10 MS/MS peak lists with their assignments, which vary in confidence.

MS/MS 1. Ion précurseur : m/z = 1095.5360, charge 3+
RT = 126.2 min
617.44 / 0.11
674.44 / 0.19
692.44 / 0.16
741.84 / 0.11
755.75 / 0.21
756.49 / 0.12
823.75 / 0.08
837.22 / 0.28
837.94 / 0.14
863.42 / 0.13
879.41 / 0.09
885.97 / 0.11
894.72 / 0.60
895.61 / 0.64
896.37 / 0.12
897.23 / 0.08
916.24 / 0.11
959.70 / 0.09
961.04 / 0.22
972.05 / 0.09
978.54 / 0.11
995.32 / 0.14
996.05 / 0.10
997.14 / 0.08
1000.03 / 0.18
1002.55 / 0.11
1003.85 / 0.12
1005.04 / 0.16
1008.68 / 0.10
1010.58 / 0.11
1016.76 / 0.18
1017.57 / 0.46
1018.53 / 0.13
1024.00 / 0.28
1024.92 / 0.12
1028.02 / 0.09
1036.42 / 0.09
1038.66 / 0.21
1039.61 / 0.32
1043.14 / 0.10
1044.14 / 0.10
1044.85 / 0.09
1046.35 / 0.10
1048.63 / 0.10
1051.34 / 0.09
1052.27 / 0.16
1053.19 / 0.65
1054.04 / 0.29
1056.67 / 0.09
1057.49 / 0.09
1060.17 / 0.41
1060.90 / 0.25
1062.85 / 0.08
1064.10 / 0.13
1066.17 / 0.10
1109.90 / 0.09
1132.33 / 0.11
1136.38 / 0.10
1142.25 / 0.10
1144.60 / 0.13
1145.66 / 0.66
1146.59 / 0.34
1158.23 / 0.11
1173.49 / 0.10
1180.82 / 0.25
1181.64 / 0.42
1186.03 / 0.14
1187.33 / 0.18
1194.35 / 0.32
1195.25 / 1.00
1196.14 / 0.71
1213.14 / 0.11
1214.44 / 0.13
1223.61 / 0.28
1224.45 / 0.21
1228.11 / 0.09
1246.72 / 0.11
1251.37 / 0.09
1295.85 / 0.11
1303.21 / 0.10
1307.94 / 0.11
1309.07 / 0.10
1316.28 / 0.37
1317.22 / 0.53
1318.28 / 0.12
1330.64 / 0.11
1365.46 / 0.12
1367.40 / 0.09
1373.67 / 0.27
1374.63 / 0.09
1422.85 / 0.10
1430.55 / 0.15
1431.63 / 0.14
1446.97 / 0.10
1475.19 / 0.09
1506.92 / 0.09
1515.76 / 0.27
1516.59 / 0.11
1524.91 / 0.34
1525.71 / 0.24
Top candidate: LR[Label:13C(6)15N(4)]ISPDR[Label:13C(6)15N(4)]VYINYYDMNAANVGWNNSTFA - 0.90
Protein: Macrophage migration inhibitory factor (MIF, P14174)
Measured neutral mass: 3283.586 Da
Annotated peaks: 995.32 is y9, 1446.97 is y25++, 692.44 is b6, 894.72 is b14++, 1017.57 is b16++, 1053.19 is b17++, 1145.66 is b19++, 1195.25 is b20++, 1223.61 is b21++, 1373.67 is b23++, 1524.91 is b26++

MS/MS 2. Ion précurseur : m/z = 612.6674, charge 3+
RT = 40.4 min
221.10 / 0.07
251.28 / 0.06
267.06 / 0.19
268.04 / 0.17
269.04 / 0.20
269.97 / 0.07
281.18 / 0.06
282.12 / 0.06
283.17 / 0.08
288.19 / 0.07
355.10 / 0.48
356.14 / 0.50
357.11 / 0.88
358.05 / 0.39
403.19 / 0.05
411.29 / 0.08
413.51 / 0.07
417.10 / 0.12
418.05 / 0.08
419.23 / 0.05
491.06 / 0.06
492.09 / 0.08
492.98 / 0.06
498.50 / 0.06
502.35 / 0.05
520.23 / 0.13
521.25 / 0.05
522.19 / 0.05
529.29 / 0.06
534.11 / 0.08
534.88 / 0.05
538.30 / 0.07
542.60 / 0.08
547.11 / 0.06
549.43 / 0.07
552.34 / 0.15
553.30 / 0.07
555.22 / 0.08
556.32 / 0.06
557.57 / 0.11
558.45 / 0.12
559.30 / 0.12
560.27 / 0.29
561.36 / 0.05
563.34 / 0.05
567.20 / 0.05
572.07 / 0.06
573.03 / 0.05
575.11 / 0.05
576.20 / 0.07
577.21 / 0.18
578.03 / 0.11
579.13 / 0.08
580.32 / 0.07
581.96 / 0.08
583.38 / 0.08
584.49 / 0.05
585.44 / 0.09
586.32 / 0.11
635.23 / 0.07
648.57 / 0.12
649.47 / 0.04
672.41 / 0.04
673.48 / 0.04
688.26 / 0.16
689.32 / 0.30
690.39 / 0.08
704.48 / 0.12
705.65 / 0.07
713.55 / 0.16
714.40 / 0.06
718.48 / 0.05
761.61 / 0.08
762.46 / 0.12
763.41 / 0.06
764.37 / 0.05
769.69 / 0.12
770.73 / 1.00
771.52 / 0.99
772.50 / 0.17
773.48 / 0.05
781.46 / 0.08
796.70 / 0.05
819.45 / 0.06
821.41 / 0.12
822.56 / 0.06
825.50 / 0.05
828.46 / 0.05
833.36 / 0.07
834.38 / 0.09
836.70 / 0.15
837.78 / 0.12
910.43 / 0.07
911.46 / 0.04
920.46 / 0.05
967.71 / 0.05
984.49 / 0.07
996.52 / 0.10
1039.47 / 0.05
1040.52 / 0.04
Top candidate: YK[Label:2H(4)]DEAQLYK[Label:2H(4)]EEHLR[Label:13C(6)] - 0.99
Protein: Exocyst complex component 3 (EXOC3, O60645)
Measured neutral mass: 1834.980 Da
Annotated peaks: 560.27 is y4, 689.32 is y5, 821.41 is y6, 984.49 is y7, 713.55 is y11++, 770.73 is y12++, 558.45 is y13+++, 704.48 is y11-H2O++, 834.38 is b7-H2O, 411.29 is b3 or y6++, 561.36 is y4 isotope, 690.39 is y5 isotope, 822.56 is y6 isotope

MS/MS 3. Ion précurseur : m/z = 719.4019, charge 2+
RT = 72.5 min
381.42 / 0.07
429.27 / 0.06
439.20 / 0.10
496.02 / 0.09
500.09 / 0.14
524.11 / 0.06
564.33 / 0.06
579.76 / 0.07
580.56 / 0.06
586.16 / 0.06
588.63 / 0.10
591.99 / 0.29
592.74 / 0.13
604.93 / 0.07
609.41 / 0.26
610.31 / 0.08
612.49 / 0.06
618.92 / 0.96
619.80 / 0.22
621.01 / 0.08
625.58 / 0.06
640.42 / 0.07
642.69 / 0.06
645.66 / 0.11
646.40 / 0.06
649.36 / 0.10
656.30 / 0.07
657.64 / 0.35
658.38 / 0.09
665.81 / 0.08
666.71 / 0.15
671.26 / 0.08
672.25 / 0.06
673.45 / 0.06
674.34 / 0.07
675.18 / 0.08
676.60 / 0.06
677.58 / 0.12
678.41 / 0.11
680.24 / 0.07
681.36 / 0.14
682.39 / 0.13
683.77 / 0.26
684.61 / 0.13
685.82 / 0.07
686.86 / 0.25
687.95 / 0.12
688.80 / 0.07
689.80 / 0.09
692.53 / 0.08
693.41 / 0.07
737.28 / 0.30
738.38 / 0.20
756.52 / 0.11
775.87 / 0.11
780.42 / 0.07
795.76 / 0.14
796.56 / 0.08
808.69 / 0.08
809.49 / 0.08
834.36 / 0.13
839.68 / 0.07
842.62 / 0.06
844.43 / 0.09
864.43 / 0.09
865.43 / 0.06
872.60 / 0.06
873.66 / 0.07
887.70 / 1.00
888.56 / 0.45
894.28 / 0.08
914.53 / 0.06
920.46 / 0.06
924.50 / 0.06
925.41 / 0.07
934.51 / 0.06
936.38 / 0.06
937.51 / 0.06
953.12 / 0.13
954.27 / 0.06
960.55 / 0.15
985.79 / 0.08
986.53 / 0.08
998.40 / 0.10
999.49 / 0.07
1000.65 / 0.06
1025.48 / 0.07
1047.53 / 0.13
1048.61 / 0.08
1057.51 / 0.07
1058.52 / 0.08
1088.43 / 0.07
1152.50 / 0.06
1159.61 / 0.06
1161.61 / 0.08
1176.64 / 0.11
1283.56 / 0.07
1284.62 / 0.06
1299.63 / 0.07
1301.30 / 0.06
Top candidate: FNESSQK[Label:13C(6)15N(2)]LDLLK[Label:13C(6)15N(2)] - 0.90
Protein: Serine/threonine-protein kinase N2 (PKN2, Q16513)
Measured neutral mass: 1436.789 Da
Annotated peaks: 381.42 is y3, 609.41 is y5, 873.66 is y7, 960.55 is y8, 1047.53 is y9, 1176.64 is y10, 1057.51 is b9, 1283.56 is b11, 1159.61 is y10-NH3, 675.18 is b6-H2O, 924.50 is b8-H2O, 925.41 is b8-NH3, 1152.50 is b10-H2O, 610.31 is y5 isotope, 1048.61 is y9 isotope, 1284.62 is b11 isotope

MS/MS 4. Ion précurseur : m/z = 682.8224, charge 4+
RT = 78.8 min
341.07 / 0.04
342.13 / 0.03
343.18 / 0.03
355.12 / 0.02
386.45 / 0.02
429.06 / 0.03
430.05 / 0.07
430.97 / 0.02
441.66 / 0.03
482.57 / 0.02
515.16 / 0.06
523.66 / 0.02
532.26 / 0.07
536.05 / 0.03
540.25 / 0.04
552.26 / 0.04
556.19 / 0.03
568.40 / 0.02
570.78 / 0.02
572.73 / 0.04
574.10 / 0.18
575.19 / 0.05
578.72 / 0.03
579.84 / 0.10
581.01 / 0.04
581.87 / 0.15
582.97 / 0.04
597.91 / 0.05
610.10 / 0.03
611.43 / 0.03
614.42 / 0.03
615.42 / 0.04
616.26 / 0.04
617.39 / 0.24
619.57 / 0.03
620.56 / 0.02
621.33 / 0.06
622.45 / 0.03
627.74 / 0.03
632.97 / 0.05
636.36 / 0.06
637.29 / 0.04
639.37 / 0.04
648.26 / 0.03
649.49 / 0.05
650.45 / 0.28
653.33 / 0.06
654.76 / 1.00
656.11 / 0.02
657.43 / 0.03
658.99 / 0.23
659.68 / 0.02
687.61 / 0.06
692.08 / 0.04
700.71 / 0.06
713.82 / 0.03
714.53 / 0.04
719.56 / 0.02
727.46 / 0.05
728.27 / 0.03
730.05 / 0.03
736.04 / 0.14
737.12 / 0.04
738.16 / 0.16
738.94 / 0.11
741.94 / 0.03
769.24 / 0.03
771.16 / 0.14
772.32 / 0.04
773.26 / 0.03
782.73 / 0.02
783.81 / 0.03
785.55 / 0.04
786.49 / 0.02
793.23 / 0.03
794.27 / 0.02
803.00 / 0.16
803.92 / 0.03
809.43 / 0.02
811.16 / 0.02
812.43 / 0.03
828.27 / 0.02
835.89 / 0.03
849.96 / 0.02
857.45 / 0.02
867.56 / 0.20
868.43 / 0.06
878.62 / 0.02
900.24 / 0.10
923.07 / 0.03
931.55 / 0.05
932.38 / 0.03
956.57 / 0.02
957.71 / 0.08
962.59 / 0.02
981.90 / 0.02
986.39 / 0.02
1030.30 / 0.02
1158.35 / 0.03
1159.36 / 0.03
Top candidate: HSSVYPTQEELE[Carbamidomethyl]AVQNMVSHTER - 0.15; or HSSVYPTQEELEAVQNMVSH[Carbamidomethyl]TER - 0.15; or HSSVYPTQEELEAVQNM[Carbamidomethyl]VSHTER - 0.15; or HSSVYPTQEELEAVQNMVSHTE[Carbamidomethyl]R - 0.10; or something unlisted - 0.45
Measured neutral mass: 2727.260 Da
Annotated peaks, assuming the first: 574.10 is b5, 900.24 is b8, 579.84 is b10++, 575.19 is b5 isotope

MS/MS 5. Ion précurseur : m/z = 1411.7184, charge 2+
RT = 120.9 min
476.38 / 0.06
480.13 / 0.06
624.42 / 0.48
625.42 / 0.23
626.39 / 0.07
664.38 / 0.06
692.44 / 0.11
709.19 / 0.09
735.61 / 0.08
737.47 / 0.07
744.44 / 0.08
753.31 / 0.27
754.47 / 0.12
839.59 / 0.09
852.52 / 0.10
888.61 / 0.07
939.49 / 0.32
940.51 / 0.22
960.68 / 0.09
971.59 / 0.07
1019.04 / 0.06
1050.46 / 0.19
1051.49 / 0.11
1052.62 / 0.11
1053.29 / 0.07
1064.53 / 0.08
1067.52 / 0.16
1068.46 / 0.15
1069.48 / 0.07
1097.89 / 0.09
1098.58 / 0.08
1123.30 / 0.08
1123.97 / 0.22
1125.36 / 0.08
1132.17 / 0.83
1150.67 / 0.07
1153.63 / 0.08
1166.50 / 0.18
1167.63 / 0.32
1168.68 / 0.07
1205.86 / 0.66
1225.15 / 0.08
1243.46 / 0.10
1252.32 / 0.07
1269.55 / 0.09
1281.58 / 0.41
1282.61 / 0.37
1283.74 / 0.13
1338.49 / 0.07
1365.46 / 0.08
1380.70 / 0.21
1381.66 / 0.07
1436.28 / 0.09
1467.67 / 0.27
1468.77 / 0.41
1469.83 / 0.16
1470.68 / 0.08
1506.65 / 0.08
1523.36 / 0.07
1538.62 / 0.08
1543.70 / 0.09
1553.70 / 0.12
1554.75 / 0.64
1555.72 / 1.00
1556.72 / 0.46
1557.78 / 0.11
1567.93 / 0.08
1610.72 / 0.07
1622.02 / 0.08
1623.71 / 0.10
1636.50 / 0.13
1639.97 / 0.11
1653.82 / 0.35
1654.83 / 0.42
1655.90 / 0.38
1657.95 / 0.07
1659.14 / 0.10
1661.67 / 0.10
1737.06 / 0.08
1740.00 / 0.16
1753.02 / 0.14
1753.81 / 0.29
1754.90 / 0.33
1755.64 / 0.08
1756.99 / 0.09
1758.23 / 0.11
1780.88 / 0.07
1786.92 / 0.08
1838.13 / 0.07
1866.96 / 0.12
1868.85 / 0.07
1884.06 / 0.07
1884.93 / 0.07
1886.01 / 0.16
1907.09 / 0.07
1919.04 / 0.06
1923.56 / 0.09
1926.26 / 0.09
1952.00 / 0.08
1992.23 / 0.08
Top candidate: DQAVFPQNGLVVSSVDVQSVEPVDQR[Label:13C(6)15N(4)] - 0.99
Protein: Major vault protein (MVP, Q14764)
Measured neutral mass: 2821.422 Da
Annotated peaks: 624.42 is y5, 753.31 is y6, 852.52 is y7, 939.49 is y8, 1067.52 is y9, 1166.50 is y10, 1281.58 is y11, 1380.70 is y12, 1467.67 is y13, 1554.75 is y14, 1653.82 is y15, 1753.02 is y16, 1019.04 is y19++, 1884.06 is b18, 1050.46 is y9-NH3, 1866.96 is b18-NH3, 625.42 is y5 isotope, 754.47 is y6 isotope, 940.51 is y8 isotope, 1051.49 is y9-NH3 isotope, 1282.61 is y11 isotope, 1381.66 is y12 isotope, 1654.83 is y15 isotope, 1884.93 is b18 isotope

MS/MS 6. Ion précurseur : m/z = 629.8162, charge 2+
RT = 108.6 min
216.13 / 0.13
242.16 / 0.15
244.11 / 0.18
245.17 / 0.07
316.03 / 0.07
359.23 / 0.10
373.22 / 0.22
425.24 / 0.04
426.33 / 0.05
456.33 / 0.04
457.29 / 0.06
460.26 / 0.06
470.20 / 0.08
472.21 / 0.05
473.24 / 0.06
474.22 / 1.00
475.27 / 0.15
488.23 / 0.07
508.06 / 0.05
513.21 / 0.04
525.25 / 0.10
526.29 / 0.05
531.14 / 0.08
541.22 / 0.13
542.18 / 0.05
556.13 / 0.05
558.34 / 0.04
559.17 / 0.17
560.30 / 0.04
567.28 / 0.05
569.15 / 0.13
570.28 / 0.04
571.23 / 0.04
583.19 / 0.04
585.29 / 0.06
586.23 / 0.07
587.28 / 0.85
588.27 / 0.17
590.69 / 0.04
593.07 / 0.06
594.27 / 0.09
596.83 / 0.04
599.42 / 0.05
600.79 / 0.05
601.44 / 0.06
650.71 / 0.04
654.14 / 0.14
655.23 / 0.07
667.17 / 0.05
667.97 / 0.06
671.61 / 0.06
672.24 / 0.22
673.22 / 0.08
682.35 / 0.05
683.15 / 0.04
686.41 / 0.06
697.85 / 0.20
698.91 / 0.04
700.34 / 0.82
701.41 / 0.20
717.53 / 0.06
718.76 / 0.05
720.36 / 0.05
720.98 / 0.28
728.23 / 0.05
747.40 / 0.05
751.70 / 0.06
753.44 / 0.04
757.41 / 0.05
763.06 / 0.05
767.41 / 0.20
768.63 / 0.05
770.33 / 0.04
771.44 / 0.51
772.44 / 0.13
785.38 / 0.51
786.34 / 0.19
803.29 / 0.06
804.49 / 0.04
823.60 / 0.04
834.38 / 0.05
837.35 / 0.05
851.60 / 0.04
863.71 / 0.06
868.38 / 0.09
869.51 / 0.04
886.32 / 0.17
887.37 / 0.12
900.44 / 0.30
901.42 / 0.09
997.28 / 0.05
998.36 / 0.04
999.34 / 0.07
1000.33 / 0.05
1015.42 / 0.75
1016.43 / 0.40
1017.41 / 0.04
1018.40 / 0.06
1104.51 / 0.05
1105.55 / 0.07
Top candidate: GWDEALLTMSK[Label:13C(6)15N(2)] - 0.99
Protein: Peptidyl-prolyl cis-trans isomerase FKBP3 (FKBP3, Q00688)
Measured neutral mass: 1257.618 Da
Annotated peaks: 242.16 is y2, 373.22 is y3, 474.22 is y4, 587.28 is y5, 700.34 is y6, 771.44 is y7, 900.44 is y8, 1015.42 is y9, 244.11 is b2, 359.23 is b3, 488.23 is b4, 559.17 is b5, 672.24 is b6, 785.38 is b7, 886.32 is b8, 1104.51 is b10, 682.35 is y6-H2O, 753.44 is y7-H2O, 470.20 is b4-H2O, 541.22 is b5-H2O, 767.41 is b7-H2O, 868.38 is b8-H2O, 999.34 is b9-H2O, 216.13 is a2, 475.27 is y4 isotope, 542.18 is b5-H2O isotope, 560.30 is b5 isotope, 588.27 is y5 isotope, 673.22 is b6 isotope, 701.41 is y6 isotope, 772.44 is y7 isotope, 786.34 is b7 isotope, 869.51 is b8-H2O isotope, 887.37 is b8 isotope, 901.42 is y8 isotope, 1000.33 is b9-H2O isotope, 1016.43 is y9 isotope

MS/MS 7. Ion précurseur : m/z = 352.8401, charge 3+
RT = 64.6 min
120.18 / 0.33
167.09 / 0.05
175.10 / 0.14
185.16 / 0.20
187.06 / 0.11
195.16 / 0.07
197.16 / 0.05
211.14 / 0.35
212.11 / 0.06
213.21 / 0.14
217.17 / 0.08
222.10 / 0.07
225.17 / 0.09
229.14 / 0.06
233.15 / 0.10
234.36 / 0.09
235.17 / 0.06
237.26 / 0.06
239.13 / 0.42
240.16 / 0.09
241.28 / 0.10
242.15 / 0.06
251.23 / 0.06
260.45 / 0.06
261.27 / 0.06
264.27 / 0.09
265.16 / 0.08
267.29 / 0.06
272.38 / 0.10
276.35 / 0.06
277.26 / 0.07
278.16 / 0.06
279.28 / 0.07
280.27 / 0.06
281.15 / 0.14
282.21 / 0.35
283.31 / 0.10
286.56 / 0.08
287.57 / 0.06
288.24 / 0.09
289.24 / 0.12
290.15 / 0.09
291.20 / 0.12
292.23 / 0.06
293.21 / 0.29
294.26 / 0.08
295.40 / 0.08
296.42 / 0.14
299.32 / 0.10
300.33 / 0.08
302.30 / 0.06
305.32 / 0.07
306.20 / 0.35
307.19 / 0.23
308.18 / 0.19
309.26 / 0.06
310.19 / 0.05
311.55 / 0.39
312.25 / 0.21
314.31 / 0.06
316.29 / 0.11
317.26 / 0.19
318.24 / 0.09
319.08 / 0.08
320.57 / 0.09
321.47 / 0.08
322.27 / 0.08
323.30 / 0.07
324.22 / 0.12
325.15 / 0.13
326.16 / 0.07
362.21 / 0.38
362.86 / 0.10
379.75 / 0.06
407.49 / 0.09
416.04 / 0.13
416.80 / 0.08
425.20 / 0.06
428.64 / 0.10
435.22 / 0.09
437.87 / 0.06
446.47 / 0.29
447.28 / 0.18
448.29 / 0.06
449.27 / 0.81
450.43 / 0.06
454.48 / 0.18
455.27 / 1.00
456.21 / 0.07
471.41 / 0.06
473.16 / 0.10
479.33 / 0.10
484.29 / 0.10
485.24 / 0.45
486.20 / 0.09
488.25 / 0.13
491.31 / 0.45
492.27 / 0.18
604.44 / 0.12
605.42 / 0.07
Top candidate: FWTHWNR[Label:13C(6)15N(4)] - 0.99
Protein: Splicing factor 3A subunit 2 (SF3A2, Q15428)
Measured neutral mass: 1055.498 Da
Annotated peaks: 185.16 is y1, 299.32 is y2, 485.24 is y3, 311.55 is y4++, 362.21 is y5++, 455.27 is y6++, 435.22 is b3, 306.20 is a2, 120.18 is imm. F, 486.20 is y3 isotope

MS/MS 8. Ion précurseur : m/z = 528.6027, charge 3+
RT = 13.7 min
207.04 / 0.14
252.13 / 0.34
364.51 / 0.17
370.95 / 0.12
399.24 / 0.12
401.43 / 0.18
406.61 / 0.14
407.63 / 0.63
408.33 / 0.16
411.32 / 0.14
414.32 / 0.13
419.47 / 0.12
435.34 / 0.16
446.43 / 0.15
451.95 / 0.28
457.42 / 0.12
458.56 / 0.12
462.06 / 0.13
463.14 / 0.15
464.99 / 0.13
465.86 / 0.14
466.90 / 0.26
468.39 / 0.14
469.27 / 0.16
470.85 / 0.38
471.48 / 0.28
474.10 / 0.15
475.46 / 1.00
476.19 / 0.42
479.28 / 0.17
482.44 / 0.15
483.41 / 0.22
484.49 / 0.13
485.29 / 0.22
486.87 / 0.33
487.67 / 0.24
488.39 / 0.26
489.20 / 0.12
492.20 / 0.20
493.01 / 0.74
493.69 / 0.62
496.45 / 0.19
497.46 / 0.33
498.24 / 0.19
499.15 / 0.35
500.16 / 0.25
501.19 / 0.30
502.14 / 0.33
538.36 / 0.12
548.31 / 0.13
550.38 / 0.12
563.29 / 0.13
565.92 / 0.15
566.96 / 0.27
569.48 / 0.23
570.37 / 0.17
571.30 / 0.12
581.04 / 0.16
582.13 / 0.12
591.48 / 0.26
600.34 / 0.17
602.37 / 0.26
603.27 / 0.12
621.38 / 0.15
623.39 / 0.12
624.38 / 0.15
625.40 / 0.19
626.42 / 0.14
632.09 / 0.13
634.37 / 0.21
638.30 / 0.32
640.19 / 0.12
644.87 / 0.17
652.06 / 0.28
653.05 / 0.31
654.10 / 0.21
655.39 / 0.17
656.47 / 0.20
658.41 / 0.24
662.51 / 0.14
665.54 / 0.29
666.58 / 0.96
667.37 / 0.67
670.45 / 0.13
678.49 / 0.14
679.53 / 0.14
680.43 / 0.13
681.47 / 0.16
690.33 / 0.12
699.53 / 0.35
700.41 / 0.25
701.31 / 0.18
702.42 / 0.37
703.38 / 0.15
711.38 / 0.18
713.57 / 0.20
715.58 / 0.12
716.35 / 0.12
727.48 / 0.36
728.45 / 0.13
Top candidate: YAEER[Label:13C(6)]DR[Label:13C(6)]AEAEAR[Label:13C(6)] - 0.98
Measured neutral mass: 1582.786 Da
Annotated peaks: 252.13 is y2, 581.04 is y5, 493.01 is b4, 502.14 is b8++, 666.58 is b11++, 702.42 is b12++, 407.63 is y7++ or y10+++

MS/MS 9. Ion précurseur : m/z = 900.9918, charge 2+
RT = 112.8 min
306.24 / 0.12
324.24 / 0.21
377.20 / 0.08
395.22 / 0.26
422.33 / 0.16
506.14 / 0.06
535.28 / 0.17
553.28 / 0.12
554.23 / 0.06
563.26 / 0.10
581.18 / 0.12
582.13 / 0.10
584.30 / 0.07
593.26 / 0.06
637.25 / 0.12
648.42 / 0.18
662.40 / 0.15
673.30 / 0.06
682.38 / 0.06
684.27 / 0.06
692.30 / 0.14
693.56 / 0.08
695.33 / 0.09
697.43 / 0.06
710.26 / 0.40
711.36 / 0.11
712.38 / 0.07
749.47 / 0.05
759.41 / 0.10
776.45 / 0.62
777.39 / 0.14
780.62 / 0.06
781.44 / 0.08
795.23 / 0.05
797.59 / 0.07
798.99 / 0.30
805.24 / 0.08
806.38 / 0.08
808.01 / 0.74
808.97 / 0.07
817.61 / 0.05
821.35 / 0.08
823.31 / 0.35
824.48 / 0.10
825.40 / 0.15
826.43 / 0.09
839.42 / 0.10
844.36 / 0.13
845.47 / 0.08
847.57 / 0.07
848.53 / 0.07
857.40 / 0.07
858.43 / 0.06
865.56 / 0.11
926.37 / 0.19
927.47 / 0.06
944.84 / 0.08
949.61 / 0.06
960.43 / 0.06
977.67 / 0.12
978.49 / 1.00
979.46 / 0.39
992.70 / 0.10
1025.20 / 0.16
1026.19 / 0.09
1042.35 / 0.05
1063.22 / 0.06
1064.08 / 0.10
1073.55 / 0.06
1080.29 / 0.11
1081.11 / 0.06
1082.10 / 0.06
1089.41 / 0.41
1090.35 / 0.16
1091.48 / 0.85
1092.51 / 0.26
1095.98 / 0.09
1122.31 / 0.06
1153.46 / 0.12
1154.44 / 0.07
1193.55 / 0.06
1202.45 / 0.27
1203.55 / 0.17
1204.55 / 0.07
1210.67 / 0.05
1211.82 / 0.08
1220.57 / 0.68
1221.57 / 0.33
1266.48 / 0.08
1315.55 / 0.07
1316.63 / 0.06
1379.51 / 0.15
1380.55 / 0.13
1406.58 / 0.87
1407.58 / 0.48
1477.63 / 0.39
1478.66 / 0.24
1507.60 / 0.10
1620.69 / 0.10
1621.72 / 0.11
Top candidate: SVHAWEISDQLLQIR[Label:13C(6)] - 0.99
Protein: Transportin-3 (TNPO3, Q9Y5L0)
Measured neutral mass: 1799.969 Da
Annotated peaks: 422.33 is y3, 535.28 is y4, 648.42 is y5, 776.45 is y6, 978.49 is y8, 1091.48 is y9, 1220.57 is y10, 1406.58 is y11, 1477.63 is y12, 808.01 is y13++, 857.40 is y14++, 324.24 is b3, 395.22 is b4, 581.18 is b5, 710.26 is b6, 823.31 is b7, 1153.46 is b10, 1266.48 is b11, 1379.51 is b12, 1507.60 is b13, 1620.69 is b14, 759.41 is y6-NH3, 960.43 is y8-H2O, 1073.55 is y9-H2O, 798.99 is y13-H2O++, 377.20 is b4-H2O, 563.26 is b5-H2O, 692.30 is b6-H2O, 805.24 is b7-H2O, 553.28 is a5, 682.38 is a6, 711.36 is b6 isotope, 777.39 is y6 isotope, 824.48 is b7 isotope, 979.46 is y8 isotope, 1092.51 is y9 isotope, 1154.44 is b10 isotope, 1221.57 is y10 isotope, 1380.55 is b12 isotope, 1407.58 is y11 isotope, 1478.66 is y12 isotope, 1621.72 is b14 isotope

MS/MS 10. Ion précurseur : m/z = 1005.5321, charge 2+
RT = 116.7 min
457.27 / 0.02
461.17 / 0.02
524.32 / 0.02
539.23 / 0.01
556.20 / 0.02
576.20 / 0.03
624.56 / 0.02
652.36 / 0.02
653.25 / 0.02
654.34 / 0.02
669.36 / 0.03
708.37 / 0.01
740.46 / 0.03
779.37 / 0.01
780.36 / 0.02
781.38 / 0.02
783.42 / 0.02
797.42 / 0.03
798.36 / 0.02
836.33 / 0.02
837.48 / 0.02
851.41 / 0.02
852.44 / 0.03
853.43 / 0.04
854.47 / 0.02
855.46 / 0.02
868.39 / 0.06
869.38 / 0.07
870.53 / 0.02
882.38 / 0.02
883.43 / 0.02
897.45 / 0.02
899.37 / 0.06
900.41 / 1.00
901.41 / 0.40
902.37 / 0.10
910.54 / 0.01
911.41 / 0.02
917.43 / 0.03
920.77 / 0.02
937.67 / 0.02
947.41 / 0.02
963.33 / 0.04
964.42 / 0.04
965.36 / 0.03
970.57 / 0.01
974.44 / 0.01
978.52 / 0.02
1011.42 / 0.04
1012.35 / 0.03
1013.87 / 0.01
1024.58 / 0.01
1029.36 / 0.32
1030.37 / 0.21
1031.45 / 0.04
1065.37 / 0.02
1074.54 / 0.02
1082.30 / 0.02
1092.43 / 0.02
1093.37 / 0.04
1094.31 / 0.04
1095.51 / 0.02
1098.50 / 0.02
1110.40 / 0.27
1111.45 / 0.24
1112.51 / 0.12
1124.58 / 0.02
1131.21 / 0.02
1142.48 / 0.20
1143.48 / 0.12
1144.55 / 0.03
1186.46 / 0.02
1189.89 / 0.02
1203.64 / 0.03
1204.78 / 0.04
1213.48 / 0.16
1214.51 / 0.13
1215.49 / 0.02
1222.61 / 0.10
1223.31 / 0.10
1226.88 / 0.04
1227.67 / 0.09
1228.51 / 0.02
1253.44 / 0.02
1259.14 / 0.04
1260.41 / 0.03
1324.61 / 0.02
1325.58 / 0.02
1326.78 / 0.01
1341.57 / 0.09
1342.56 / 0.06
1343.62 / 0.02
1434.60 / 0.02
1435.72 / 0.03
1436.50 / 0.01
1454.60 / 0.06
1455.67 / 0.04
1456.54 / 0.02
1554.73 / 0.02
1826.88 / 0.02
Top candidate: AQQEVLQALEPQVDYLR[Label:13C(6)15N(4)] - 0.99
Protein: Microtubule-actin cross-linking factor 1, isoforms 1/2/3/4/5 (MACF1, Q9UPN3)
Measured neutral mass: 2009.050 Da
Annotated peaks: 461.17 is y3, 576.20 is y4, 900.41 is y7, 1029.36 is y8, 1142.48 is y9, 1213.48 is y10, 1341.57 is y11, 1454.60 is y12, 556.20 is b5, 669.36 is b6, 797.42 is b7, 868.39 is b8, 1110.40 is b10, 882.38 is y7-H2O, 1011.42 is y8-H2O, 1324.61 is y11-NH3, 780.36 is b7-NH3, 963.33 is b9-H2O, 1093.37 is b10-NH3, 781.38 is b7-NH3 isotope, 901.41 is y7 isotope, 1030.37 is y8 isotope, 1094.31 is b10-NH3 isotope, 1143.48 is y9 isotope, 1214.51 is y10 isotope, 1325.58 is y11-NH3 isotope, 1342.56 is y11 isotope, 1455.67 is y12 isotope

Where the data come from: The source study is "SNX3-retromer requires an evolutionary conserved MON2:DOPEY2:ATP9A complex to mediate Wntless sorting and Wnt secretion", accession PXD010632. The sample under study is from Homo sapiens. The study identifies interaction partners of the retromer-associated sorting nexin SNX3 in human cells to understand how SNX3-retromer sorts the Wnt chaperone Wntless. GFP, GFP-SNX3 and GFP-SNX12 expressing RPE-1 cells were SILAC-labelled, immunoisolated with GFP traps, pooled and analysed together in one multiplexed LC-MS/MS dataset. SILAC-labelled (light/medium/heavy) RPE-1 cells lysed in NP40 buffer; GFP nanotrap immunoisolation; pooled beads eluted in LDS buffer; SDS-PAGE separation; LC-MS/MS on LTQ Orbitrap Velos. Conditions of this sample: strain: RPE-1; material: cell lysate; extract: GFP nanotrap immunoprecipitation; silac channels: GFP (light), GFP-SNX3 (medium), GFP-SNX12 (heavy). The proteins were cleaved with trypsin. Acquired on LTQ Orbitrap Velos with CID. Low-resolution MS/MS; allow 0.5 m/z on fragment masses.